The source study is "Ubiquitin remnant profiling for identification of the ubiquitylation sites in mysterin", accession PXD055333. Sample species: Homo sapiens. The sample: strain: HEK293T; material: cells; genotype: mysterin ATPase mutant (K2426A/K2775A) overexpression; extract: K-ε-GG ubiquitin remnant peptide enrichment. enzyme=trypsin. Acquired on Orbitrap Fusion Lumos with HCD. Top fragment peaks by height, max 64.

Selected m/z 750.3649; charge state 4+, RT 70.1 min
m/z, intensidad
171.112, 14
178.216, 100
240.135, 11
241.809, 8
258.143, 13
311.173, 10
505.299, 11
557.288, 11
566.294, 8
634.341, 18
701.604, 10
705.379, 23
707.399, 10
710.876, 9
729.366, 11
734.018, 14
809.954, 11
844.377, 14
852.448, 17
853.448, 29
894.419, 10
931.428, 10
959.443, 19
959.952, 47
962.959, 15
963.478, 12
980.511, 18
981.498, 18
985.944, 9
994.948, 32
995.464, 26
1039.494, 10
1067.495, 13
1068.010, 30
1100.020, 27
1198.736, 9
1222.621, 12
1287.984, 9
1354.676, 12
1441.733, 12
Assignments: y5 566.294, y6 729.366, y7 844.377, y16²⁺ 959.443, y17²⁺ 994.948, y19²⁺ 1100.020, y9-H2O 1067.495, y17-CH4SO²⁺ 962.959, y17-H2O²⁺ 985.944
Best candidate: QMLQGK(gg)PLADTM(ox)RPDTLQDYFGQSK
Probability correct: 90%
Other contenders: n/a
Modifications: a diglycine remnant of ubiquitin on K6 and oxidation on M12
Precursor mass error: -0.6 ppm
Share of listed intensity explained: 21%
Bond coverage: 6 of 24
Observed mass: 2997.430 Da
Order taken from the database: Q1-K6, P7-L8, D10-Q18, F21-K25